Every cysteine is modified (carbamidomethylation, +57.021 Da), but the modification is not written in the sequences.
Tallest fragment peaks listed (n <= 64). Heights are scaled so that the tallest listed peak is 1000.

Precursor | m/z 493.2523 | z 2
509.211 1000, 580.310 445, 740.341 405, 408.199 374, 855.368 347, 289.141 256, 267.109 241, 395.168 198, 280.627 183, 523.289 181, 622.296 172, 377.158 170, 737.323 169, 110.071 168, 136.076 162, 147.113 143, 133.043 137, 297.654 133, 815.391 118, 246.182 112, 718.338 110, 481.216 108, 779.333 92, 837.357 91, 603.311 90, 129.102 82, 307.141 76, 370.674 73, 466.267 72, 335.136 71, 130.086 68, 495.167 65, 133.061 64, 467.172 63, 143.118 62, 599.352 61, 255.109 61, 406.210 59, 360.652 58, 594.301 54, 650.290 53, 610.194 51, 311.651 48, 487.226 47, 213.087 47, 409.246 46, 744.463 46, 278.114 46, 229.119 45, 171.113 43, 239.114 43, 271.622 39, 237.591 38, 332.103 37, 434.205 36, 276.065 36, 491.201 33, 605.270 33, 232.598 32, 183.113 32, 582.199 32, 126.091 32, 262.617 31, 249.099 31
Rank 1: VAPDAVEER
Posterior probability: 90%
Mods: none | Chemical formula: C41H68N12O16 | Mass error: +2.5 ppm | Share of listed intensity explained: 11% | Bonds covered: 3 of 8 | Residues whose order the peaks leave open: V1-A2, A5-R9
Ions assigned:
509.211 1000 n/a, 580.310 445 n/a, 740.341 405 n/a, 408.199 374 y(7)^2, 855.368 347 n/a, 289.141 256 n/a, 267.109 241 n/a, 395.168 198 n/a, 280.627 183 n/a, 523.289 181 n/a, 622.296 172 n/a, 377.158 170 n/a, 737.323 169 n/a, 110.071 168 n/a, 136.076 162 n/a, 147.113 143 n/a, 133.043 137 n/a, 297.654 133 n/a, 815.391 118 y(7), 246.182 112 n/a, 718.338 110 y(6), 481.216 108 n/a, 779.333 92 n/a, 837.357 91 n/a, 603.311 90 y(5), 129.102 82 n/a, 307.141 76 n/a, 370.674 73 n/a, 466.267 72 n/a, 335.136 71 n/a, 130.086 68 n/a, 495.167 65 n/a, 133.061 64 n/a, 467.172 63 n/a, 143.118 62 a(2), 599.352 61 n/a, 255.109 61 n/a, 406.210 59 n/a, 360.652 58 n/a, 594.301 54 n/a, 650.290 53 n/a, 610.194 51 n/a, 311.651 48 n/a, 487.226 47 n/a, 213.087 47 n/a, 409.246 46 n/a, 744.463 46 n/a, 278.114 46 n/a, 229.119 45 n/a, 171.113 43 b(2), 239.114 43 n/a, 271.622 39 n/a, 237.591 38 n/a, 332.103 37 n/a, 434.205 36 n/a, 276.065 36 n/a, 491.201 33 n/a, 605.270 33 n/a, 232.598 32 n/a, 183.113 32 n/a, 582.199 32 n/a, 126.091 32 n/a, 262.617 31 n/a, 249.099 31 n/a
Probably mixed in: HEQNIDCGGGYVK (3+), giving y(1) = 147.113 | y(2) = 246.182 | b(2) = 267.109 | b(3) = 395.168 | y(3) = 409.246 | y(4) = 466.267 | b(4) = 509.211 | y(5) = 523.289 | y(6) = 580.310 | b(5) = 622.296 | b(6) = 737.323 | y(7) = 740.341 | y(8) = 855.368

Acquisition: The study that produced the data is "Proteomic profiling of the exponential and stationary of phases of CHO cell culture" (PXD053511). Sampled organism(s): Cricetulus griseus. Proteolysis was carried out with trypsin. Instrument: Orbitrap Eclipse, HCD.